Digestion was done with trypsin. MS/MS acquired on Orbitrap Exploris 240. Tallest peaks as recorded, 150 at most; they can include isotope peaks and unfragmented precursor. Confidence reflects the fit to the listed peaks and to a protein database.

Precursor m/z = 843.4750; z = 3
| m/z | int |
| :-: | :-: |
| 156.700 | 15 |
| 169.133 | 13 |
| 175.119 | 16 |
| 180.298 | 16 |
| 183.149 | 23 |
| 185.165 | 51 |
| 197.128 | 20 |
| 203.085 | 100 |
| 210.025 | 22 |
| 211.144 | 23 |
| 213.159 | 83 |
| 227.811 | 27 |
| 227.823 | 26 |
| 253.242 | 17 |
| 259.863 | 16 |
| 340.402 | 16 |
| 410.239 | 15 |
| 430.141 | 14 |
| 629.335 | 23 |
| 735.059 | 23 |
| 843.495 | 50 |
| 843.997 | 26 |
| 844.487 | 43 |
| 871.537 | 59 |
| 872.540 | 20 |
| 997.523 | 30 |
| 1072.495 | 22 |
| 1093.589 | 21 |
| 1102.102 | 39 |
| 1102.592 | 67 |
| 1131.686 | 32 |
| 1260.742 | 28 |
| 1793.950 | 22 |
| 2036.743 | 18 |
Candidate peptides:
1. VLIPLAQGFEEAEFIGIADVLKR [very likely]
Monoisotopic mass: 2527.4050 Da
Error: -0.7 ppm
Share of listed intensity explained: 39%
Cleavages seen: 7 of 22
Stretches of unproven order: V1-L2, P4-Q7, G8-A12, F14-I15, G16-K22
Fragment ions: {"175.119": "y1", "871.537": "y8", "1131.686": "y10", "1260.742": "y11", "1793.950": "y16", "1102.102": "y20^2", "735.059": "y20^3", "213.159": "b2", "1093.589": "y20-17^2", "185.165": "a2", "410.239": "int(PLAQ)", "872.540": "y8 iso1"}